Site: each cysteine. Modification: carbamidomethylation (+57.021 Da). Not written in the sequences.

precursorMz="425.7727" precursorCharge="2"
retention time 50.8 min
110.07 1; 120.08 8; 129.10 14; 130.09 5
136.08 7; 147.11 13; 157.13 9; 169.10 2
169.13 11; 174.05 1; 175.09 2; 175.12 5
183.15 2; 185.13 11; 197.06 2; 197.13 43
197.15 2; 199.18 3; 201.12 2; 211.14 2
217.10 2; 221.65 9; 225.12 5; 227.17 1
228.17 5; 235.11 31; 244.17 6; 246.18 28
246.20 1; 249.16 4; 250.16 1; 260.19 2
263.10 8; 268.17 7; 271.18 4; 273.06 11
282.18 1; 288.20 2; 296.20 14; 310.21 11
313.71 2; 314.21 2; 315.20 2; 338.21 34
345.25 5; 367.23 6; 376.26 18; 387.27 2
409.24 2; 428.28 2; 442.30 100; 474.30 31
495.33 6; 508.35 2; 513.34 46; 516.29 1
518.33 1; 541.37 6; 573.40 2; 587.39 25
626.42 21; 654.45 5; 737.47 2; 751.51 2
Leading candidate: [Gln->pyro-Glu]-QLLAPVVK
How sure: 0.50
Lower-ranked matches: [Gln->pyro-Glu]-QILAPVVK (prob. 0.50)
Mass alone cannot separate the I and L versions.
Ion assignments under the best match: y1-H2O at 129.10 | y1-NH3 at 130.09 | y1 at 147.11 | internal LA-CO at 157.13 | internal AP at 169.10 | internal LA at 185.13 | a2 at 197.13 | internal LL-CO at 199.18 | y4(2+) at 221.65 | b2 at 225.12 | internal LL at 227.17 | y2-H2O at 228.17 | y2 at 246.18 | internal APV at 268.17 | internal LAP at 282.18 | internal PVV at 296.20 | a3 at 310.21 | y6(2+) at 313.71 | b3 at 338.21 | y3 at 345.25 | internal APVV at 367.23 | b4 at 409.24 | y4 at 442.30 | y5 at 513.34 | y6 at 626.42

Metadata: The sample was sourced from Homo sapiens. Proteins were digested with trypsin. For these spectra the fragmentation method was HCD.